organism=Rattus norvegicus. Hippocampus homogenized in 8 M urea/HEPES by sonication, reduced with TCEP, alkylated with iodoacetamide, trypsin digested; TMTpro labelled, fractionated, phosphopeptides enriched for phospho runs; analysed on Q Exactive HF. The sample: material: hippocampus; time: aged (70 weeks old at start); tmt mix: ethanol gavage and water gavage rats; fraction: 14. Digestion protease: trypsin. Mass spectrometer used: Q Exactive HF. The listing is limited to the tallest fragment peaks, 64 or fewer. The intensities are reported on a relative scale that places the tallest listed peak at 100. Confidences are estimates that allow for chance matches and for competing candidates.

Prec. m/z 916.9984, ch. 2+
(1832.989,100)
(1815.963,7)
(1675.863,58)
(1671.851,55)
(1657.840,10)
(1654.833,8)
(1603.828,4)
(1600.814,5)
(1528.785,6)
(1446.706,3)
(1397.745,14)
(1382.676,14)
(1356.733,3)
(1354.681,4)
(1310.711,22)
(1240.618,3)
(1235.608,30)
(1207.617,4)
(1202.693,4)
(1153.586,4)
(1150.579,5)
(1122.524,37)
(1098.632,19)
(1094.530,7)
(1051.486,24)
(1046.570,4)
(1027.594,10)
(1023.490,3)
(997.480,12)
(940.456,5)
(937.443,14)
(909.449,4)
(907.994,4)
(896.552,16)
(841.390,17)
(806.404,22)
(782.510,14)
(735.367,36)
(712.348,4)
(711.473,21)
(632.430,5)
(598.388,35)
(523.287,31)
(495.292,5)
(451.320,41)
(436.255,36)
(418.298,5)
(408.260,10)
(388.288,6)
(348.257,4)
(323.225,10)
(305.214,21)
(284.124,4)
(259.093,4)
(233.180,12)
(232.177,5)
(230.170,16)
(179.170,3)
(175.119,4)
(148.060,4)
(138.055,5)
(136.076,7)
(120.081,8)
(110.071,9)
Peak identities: 120.081 = immonium F | 284.124 = internal-PDA | 305.214 = whole tag | 408.260 = a1 | 436.255 = b1 | 451.320 = y1 | 495.292 = a2 | 523.287 = b2 | 598.388 = y2 | 711.473 = y3 | 735.367 = b4 | 782.510 = y4 | 806.404 = b5 | 896.552 = y5 | 907.994 = prec-H2O++ | 909.449 = a6 | 937.443 = b6 | 1023.490 = a7 | 1027.594 = y6 | 1051.486 = b7 | 1094.530 = a8 | 1098.632 = y7 | 1122.524 = b8 | 1207.617 = a9 | 1235.608 = b9 | 1310.711 = y9 | 1354.681 = a10 | 1382.676 = b10 | 1397.745 = y10 | 1832.989 = prec
Assignment: [+304.2071]-MSPDAMNALFK[+304.2071]
Confidence in the match: 99%
Also possible: none found
Molecular formula: C69[13C]14H135N15[15N]4O22S2; Calculated mass: 1831.9822 Da; Mass error: +0.0 ppm; Explained intensity: 66%; Bonds covered: 9 of 10; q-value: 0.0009; Species: Rattus norvegicus; Neutral mass: 1831.982 Da; Order not shown by the fragments: P3-D4